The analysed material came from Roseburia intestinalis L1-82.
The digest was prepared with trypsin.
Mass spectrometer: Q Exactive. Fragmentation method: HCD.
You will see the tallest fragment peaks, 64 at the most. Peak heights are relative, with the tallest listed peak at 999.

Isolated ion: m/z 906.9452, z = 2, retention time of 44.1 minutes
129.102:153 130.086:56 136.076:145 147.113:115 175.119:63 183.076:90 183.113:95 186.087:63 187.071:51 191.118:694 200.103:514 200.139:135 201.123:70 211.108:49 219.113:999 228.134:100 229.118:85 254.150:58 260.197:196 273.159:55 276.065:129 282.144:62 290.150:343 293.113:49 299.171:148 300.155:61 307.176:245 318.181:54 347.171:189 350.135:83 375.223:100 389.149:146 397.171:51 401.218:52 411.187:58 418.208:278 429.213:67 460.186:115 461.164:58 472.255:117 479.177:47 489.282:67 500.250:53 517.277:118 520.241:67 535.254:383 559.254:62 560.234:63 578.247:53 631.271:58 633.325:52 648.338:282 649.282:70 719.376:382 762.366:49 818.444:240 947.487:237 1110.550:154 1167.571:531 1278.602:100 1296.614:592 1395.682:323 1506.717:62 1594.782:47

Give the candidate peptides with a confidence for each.
AFAQVEGYEVALC[+57.0215]DIK
Confidence: 0.99

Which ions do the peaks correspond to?
147.113 (y1); 260.197 (y2); 375.223 (y3); 535.254 (y4); 648.338 (y5); 719.376 (y6); 818.444 (y7); 947.487 (y8); 1110.550 (y9); 1167.571 (y10); 1296.614 (y11); 1395.682 (y12); 1594.782 (y14); 219.113 (b2); 290.150 (b3); 418.208 (b4); 517.277 (b5); 129.102 (y1-H2O); 130.086 (y1-NH3); 1278.602 (y11-H2O); 1506.717 (y13-NH3); 500.250 (b5-NH3); 191.118 (a2); 489.282 (a5); 187.071 (internal-EG); 200.103 (internal-AQ); 200.139 (internal-QV-CO); 201.123 (internal-VE-CO); 211.108 (internal-VE-H2O); 228.134 (internal-QV); 229.118 (internal-VE); 276.065 (internal-C[+57.0215]D); 282.144 (internal-EVA-H2O); 293.113 (internal-YE); 299.171 (internal-AQV); 300.155 (internal-EVA); 347.171 (internal-FAQ); 350.135 (internal-EGY); 389.149 (internal-LC[+57.0215]D); 460.186 (internal-ALC[+57.0215]D); 479.177 (internal-EGYE); 136.076 (immonium Y)

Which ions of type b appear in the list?
b2, b3, b4 and b5.